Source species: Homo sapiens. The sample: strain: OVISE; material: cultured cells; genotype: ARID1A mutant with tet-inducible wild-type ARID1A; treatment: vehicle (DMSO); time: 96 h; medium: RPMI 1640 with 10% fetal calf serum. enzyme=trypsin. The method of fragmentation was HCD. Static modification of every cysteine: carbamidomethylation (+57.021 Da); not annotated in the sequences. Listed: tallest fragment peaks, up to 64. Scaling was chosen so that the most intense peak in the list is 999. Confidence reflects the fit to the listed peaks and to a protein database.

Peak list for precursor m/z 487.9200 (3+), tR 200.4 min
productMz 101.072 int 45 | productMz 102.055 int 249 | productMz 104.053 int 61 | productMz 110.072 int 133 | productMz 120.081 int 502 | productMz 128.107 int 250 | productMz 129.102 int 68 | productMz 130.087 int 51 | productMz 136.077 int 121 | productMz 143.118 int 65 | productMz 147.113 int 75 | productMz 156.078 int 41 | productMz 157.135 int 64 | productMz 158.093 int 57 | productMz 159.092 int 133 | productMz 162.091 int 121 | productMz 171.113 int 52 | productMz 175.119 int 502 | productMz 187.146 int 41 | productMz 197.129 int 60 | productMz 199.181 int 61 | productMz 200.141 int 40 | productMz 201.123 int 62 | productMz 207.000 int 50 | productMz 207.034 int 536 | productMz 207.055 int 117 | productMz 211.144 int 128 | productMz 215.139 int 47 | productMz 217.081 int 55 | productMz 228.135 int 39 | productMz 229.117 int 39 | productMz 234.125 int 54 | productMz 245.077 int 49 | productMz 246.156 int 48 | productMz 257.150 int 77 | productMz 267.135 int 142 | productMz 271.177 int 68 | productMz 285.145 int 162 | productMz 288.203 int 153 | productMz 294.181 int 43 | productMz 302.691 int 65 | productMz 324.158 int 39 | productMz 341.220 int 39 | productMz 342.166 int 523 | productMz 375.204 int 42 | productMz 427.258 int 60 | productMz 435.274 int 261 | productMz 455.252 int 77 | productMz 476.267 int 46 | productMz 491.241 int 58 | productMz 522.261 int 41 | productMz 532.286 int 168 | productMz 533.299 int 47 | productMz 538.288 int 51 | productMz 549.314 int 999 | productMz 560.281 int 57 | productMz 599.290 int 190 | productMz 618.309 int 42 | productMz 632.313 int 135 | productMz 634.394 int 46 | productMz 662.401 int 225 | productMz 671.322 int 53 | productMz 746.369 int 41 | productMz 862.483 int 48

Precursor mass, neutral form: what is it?
The neutral mass is 1460.738 Da, from (m/z − 1.00728) × 3.

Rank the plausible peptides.
(+42.01)-LEGLTDEINFLR
Chance of being right: 0.90

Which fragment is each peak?
175.119 [y1 +R] | 288.203 [y2 +L] | 435.274 [y3 +F] | 549.314 [y4 +N] | 662.401 [y5 +I] | 285.145 [b2 +(+42.01)-LE] | 342.166 [b3 +G] | 455.252 [b4 +L] | 671.322 [b6 +TD] | 158.093 [y1-NH3] | 271.177 [y2-NH3] | 532.286 [y4-NH3] | 267.135 [b2-H2O] | 324.158 [b3-H2O] | 538.288 [b5-H2O] | 128.107 [a1] | 257.150 [a2] | 427.258 [a4] | 143.118 [int GL-CO] | 171.113 [int GL] | 187.146 [int LT-CO] | 197.129 [int LT-H2O] | 200.141 [int IN-CO] | 215.139 [int LT] | 217.081 [int TD] | 228.135 [int IN] | 245.077 [int DE] | 375.204 [int INF] | 102.055 [imm. E] | 120.081 [imm. F]

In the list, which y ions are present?
y1, y2, y3, y4 and y5.